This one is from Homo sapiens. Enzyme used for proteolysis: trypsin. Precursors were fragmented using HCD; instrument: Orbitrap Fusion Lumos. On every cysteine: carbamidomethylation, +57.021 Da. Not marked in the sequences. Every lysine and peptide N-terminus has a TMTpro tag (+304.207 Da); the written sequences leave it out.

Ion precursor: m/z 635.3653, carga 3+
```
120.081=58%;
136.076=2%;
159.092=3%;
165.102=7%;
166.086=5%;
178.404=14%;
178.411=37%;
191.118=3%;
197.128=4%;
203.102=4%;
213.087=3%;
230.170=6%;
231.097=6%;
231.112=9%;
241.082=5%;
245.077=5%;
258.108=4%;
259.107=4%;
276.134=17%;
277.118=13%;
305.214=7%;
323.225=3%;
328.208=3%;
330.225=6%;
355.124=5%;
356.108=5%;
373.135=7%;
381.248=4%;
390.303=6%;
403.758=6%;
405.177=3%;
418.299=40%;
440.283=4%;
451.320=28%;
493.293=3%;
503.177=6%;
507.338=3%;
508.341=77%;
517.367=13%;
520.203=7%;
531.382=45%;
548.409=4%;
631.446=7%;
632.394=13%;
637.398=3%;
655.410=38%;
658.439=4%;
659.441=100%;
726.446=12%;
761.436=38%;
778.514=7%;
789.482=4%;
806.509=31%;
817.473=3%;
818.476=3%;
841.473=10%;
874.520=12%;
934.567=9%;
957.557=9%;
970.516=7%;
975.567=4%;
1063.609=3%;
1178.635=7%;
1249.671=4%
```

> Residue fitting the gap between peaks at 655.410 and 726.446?
Gap: 71.036 | Match: alanine (A) | Residue mass: 71.037

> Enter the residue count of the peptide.
Its length is 11 residues.

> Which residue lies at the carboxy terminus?
Lysine (K).

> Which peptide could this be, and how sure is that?
LLQFQEDAFGK
Confidence: secure

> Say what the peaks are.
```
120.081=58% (F immonium);
136.076=2% (unknown);
159.092=3% (unknown);
165.102=7% (unknown);
166.086=5% (unknown);
178.404=14% (unknown);
178.411=37% (unknown);
191.118=3% (unknown);
197.128=4% (unknown);
203.102=4% (unknown);
213.087=3% (unknown);
230.170=6% (unknown);
231.097=6% (unknown);
231.112=9% (unknown);
241.082=5% (unknown);
245.077=5% (internal ED);
258.108=4% (internal QE);
259.107=4% (unknown);
276.134=17% (internal QF);
277.118=13% (unknown);
305.214=7% (cleaved tag);
323.225=3% (unknown);
328.208=3% (y3++);
330.225=6% (unknown);
355.124=5% (internal QED-H2O);
356.108=5% (unknown);
373.135=7% (internal QED);
381.248=4% (unknown);
390.303=6% (a1);
403.758=6% (unknown);
405.177=3% (internal FQE);
418.299=40% (b1);
440.283=4% (unknown);
451.320=28% (y1);
493.293=3% (unknown);
503.177=6% (unknown);
507.338=3% (unknown);
508.341=77% (y2);
517.367=13% (unknown);
520.203=7% (internal FQED);
531.382=45% (b2);
548.409=4% (unknown);
631.446=7% (a3);
632.394=13% (unknown);
637.398=3% (y3-H2O);
655.410=38% (y3);
658.439=4% (unknown);
659.441=100% (b3);
726.446=12% (y4);
761.436=38% (unknown);
778.514=7% (a4);
789.482=4% (b4-NH3);
806.509=31% (b4);
817.473=3% (unknown);
818.476=3% (unknown);
841.473=10% (y5);
874.520=12% (unknown);
934.567=9% (b5);
957.557=9% (unknown);
970.516=7% (y6);
975.567=4% (unknown);
1063.609=3% (b6);
1178.635=7% (b7);
1249.671=4% (b8)
```